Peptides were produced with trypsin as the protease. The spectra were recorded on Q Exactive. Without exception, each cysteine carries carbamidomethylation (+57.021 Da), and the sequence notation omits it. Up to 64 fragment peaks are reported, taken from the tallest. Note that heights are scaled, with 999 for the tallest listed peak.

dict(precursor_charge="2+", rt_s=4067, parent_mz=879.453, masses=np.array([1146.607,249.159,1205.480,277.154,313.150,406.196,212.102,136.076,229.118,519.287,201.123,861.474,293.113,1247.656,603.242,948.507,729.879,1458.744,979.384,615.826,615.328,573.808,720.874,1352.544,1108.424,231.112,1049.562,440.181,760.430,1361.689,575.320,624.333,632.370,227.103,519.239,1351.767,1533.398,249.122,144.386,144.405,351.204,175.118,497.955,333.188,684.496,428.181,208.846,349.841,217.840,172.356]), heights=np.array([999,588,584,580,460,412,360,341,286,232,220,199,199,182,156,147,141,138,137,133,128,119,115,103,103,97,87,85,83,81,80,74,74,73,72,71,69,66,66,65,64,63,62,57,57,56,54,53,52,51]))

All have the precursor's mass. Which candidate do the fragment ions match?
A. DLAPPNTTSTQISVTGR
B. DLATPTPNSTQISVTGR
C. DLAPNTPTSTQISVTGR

C = DLAPNTPTSTQISVTGR. Compare the matched b and y ions: 12 for A, 10 for B and 16 for C.

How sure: very strong, 99%
Marked peaks: y1 175.12 | y3 333.19 | y5 519.29 | y6 632.37 | y7 760.43 | y8 861.47 | y9 948.51 | y10 1049.56 | y11 1146.61 | y11(2+) 573.81 | y12 1247.66 | y12(2+) 624.33 | y13 1361.69 | y14 1458.74 | y14(2+) 729.88 | b2 229.12 | y12-18(2+) 615.33 | y14-18(2+) 720.87 | a2 201.12 | int PN 212.10 | int PNT 313.15 | y12-18(2+) M+1 615.83
Probably mixed in: IYEFPETDDEEENK/2 at m/z 879.37, with b2 277.15 | b3 406.20 | y4 519.24 | y8 979.38 | y9 1108.42 | y10 1205.48 | y11 1352.54